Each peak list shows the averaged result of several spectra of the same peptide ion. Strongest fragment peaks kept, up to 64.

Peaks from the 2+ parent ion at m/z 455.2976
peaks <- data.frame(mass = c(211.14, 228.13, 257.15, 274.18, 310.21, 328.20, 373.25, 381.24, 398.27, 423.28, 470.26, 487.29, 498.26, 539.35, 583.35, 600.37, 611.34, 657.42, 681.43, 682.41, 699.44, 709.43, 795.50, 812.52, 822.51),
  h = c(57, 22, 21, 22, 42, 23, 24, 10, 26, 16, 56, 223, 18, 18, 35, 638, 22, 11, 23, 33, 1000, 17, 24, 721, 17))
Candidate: PLVLNVVR
Assignment confidence: very strong, 99%
Not ruled out: none found
Modifications: none | Share of listed intensity explained: 94% | Bonds covered: 6 of 7
Fragment assignments: 274.18 = y2; 373.25 = y3; 487.29 = y4; 600.37 = y5; 699.44 = y6; 812.52 = y7; 211.14 = b2; 310.21 = b3; 257.15 = y2-NH3; 470.26 = y4-NH3; 583.35 = y5-NH3; 682.41 = y6-NH3; 795.50 = y7-NH3; 228.13 = int(LN)

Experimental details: This one is from Zea mays. MS2 fragmentation method: CID.